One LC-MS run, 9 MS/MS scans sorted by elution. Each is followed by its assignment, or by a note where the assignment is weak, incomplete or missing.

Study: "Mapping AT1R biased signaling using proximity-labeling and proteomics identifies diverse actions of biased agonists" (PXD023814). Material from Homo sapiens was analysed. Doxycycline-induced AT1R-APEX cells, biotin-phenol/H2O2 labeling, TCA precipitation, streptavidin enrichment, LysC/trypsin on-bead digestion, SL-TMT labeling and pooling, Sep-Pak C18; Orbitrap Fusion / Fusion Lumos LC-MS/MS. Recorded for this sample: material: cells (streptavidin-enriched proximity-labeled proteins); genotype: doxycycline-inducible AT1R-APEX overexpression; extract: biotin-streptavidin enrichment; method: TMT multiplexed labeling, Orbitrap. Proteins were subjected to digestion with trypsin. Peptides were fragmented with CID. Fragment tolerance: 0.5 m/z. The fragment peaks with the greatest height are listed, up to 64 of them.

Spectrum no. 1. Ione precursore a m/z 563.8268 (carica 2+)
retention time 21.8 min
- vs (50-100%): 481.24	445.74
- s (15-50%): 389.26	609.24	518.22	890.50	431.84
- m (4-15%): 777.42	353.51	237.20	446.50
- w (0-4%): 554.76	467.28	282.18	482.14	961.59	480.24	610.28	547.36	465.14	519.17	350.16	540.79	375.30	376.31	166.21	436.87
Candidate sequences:
1) (tmt)-HLEPALAF (99%)
PTMs: a TMT 6/10/11-plex tag on the N-terminus
Elemental formula: C51[13C]4H84N11[15N]O13
Theoretical neutral mass: 1125.6385 Da
Specificity: one end was not made by the enzyme
Peak identities: {"237.20": "y2", "350.16": "y3", "518.22": "y5", "480.24": "b2", "609.24": "b3", "353.51": "b4^2+", "777.42": "b5", "389.26": "b5^2+", "890.50": "b6", "445.74": "b6^2+", "961.59": "b7", "481.24": "b7^2+", "554.76": "parent-18^2+", "519.17": "y5 isotope", "610.28": "b3 isotope"}

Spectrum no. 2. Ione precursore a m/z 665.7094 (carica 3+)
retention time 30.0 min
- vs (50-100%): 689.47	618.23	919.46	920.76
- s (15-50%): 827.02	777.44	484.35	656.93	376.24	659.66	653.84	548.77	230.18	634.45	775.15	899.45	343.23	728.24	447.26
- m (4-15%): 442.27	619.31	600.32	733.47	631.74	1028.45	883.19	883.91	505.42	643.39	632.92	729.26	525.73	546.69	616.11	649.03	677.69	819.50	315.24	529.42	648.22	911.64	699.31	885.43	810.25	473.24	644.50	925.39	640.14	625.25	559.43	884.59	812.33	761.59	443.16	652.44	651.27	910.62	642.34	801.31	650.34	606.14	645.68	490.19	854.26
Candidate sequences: unknown

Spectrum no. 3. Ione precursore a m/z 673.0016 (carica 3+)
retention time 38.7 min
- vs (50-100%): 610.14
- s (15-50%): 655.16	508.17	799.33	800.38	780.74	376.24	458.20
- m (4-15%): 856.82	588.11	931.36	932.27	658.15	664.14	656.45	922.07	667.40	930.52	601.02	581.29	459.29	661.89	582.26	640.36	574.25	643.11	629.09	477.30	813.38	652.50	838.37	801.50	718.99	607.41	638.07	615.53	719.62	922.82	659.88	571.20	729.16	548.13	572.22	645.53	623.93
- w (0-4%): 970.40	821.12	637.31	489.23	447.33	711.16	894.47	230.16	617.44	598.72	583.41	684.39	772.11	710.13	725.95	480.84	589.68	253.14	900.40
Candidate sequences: no peptide assigned

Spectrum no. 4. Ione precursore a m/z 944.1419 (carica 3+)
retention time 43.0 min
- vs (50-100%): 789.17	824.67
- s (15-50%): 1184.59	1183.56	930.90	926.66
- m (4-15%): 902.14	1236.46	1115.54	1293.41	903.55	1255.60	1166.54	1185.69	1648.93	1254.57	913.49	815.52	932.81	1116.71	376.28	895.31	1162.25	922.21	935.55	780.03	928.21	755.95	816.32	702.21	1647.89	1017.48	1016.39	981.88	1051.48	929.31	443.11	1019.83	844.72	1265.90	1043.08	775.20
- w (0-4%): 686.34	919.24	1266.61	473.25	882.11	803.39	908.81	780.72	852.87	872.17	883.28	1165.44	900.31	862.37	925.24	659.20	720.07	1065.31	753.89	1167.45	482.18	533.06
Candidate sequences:
1) (tmt)-NVSTGDVNVEM(ox)NAAPGVDLTQLLNN (90%)
PTMs: a TMT 6/10/11-plex tag on the N-terminus and oxidation on M11
Elemental formula: C115[13C]4H197N32[15N]O44S
Theoretical neutral mass: 2829.4017 Da
Protein match: Keratin, type I cytoskeletal 10 (KRT10, P13645)
Position in protein: 296-320
Specificity: one end was not made by the enzyme
Peak identities: {"473.25": "y4", "702.21": "y6", "1183.56": "y11", "1254.57": "y12", "443.11": "b2", "803.39": "b6", "1016.39": "b8", "789.17": "b13^2+", "1647.89": "b14", "824.67": "b14^2+", "1236.46": "b22^2+", "913.49": "y8-17", "1166.54": "y11-17", "1115.54": "b9 or b20^2+", "1167.45": "y11-17 isotope"}

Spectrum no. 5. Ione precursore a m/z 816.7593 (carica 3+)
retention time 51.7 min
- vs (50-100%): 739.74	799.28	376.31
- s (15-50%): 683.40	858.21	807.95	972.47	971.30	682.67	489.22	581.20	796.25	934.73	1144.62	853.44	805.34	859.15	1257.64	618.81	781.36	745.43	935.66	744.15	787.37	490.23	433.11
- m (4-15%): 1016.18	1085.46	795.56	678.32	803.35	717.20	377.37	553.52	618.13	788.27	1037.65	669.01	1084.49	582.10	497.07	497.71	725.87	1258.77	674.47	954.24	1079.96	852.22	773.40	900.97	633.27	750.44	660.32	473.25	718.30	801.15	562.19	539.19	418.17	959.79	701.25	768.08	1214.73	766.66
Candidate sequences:
1) (tmt)-IVVHADELEELINYYQDR (99%)
PTMs: a TMT 6/10/11-plex tag on the N-terminus
Elemental formula: C107[13C]4H171N26[15N]O35
Theoretical neutral mass: 2447.2535 Da
Protein match: Clathrin heavy chain 1 (CLTC, Q00610)
Position in protein: 1276-1293
Specificity: one end was not made by the enzyme
Peak identities: {"418.17": "y3", "581.20": "y4", "744.15": "y5", "858.21": "y6", "971.30": "y7", "1084.49": "y8", "678.32": "b4", "618.13": "b9^2+", "682.67": "b10^2+", "739.74": "b11^2+", "934.73": "b14^2+", "1016.18": "b15^2+", "1079.96": "b16^2+", "660.32": "b4-18", "954.24": "y15^2+ or y7-17", "582.10": "y4 isotope", "859.15": "y6 isotope"}

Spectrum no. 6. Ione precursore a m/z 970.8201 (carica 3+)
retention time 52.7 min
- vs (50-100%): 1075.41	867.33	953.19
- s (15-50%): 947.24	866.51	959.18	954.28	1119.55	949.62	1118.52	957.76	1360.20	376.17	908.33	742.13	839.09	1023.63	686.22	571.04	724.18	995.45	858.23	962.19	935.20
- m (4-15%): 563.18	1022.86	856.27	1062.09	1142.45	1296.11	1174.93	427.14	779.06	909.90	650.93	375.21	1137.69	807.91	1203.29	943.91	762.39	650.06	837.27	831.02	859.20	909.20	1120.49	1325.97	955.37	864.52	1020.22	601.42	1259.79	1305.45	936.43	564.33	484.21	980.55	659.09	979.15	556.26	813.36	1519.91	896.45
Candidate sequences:
1) (tmt)-IMEFSAPLPLENETEISESGMTVR isolated at M+1 (60%)
2) (tmt)-IMEFSAPLPLEN(deam)ETEISESGMTVR (15%)
3) anything else (25%)
Peak identities (top candidate): {"375.21": "y3", "563.18": "y5", "650.06": "y6", "866.51": "y8", "896.45": "y16^2+", "953.19": "y17^2+", "837.27": "b5", "908.33": "b6", "1118.52": "b8", "909.20": "b6 isotope"}

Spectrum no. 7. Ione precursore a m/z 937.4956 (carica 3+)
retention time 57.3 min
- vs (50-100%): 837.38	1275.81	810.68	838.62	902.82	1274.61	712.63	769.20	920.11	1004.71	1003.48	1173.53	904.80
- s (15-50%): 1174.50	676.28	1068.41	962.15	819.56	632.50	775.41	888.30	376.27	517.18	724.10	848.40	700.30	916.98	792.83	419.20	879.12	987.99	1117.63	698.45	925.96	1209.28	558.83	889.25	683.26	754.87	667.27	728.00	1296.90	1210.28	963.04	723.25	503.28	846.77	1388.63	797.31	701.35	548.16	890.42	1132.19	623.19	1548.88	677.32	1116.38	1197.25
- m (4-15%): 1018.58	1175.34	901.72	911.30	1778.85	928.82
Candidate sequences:
1) (tmt)-LQ(deam)VEHPVTEC(cam)ITGLDLVQEMIR (90%)
PTMs: a TMT 6/10/11-plex tag on the N-terminus, deamidation on Q2 and carbamidomethylation on C10
Elemental formula: C119[13C]4H205N30[15N]O39S2
Theoretical neutral mass: 2809.4557 Da
Protein match: Propionyl-CoA carboxylase alpha chain, mitochondrial (PCCA, P05165)
Position in protein: 354-375
Peak identities: {"419.20": "y3", "548.16": "y4", "676.28": "y5", "775.41": "y6", "888.30": "y7", "1003.48": "y8", "1173.53": "y10", "1274.61": "y11", "987.99": "y17^2+", "700.30": "b4", "837.38": "b5", "517.18": "b7^2+", "632.50": "b9^2+", "712.63": "b10^2+", "769.20": "b11^2+", "819.56": "b12^2+", "848.40": "b13^2+", "904.80": "b14^2+", "962.15": "b15^2+", "1018.58": "b16^2+", "1068.41": "b17^2+", "1132.19": "b18^2+", "683.26": "b4-17", "1117.63": "b8-17", "558.83": "y9^2+ or b8-18^2+", "677.32": "y5 isotope", "889.25": "y7 isotope", "1174.50": "y10 isotope"}

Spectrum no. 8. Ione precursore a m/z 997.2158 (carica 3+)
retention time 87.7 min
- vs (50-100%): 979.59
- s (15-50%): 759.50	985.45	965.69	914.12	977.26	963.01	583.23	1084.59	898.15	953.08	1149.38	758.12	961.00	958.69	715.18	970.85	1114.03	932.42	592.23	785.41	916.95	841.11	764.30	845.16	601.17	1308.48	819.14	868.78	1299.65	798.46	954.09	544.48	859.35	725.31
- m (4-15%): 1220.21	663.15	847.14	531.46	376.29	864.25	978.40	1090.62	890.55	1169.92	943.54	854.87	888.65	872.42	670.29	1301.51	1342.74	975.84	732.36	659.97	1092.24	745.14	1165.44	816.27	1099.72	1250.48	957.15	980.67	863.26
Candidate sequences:
1) (tmt)-GVPQIEVTFDIDANGILNVTATDK(tmt) isolated at M+1 (65%)
2) (tmt)-GVPQ(deam)IEVTFDIDANGILNVTATDK(tmt) (10%)
3) (tmt)-GVPQIEVTFDIDAN(deam)GILNVTATDK(tmt) (5%)
4) anything else (20%)
Peak identities (top candidate): {"376.29": "y1", "592.23": "y3", "663.15": "y4", "764.30": "y5", "863.26": "y6", "977.26": "y7", "1090.62": "y8", "978.40": "y7 isotope"}

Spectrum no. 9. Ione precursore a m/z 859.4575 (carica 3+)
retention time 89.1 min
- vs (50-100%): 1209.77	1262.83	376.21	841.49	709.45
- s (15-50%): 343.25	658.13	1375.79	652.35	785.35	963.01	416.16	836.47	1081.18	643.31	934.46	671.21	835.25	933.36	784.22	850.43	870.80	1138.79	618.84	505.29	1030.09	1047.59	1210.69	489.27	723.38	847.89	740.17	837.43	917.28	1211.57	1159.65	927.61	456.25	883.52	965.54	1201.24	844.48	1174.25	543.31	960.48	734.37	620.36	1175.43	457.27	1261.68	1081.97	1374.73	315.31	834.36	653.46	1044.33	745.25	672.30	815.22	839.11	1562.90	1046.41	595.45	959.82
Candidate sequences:
1) (tmt)-ADLEMQIESLTEELAYLK(tmt) and a sodium ion in place of a proton (+21.982 Da), position not fixed by the fragments (90%)
Protein match: Keratin, type I cytoskeletal 10 (KRT10, P13645)
Position in protein: 267-284
Peak identities: {"376.21": "y1", "489.27": "y2", "652.35": "y3", "723.38": "y4", "836.47": "y5", "965.54": "y6", "709.45": "y10^2+", "960.48": "y14^2+", "1081.18": "y16^2+", "1138.79": "y17^2+", "416.16": "b2", "917.28": "b6", "1159.65": "b8", "870.80": "b13^2+", "927.61": "b14^2+", "963.01": "b15^2+", "1044.33": "b16^2+", "671.21": "b10-18^2+", "653.46": "y3 isotope", "837.43": "y5 isotope"}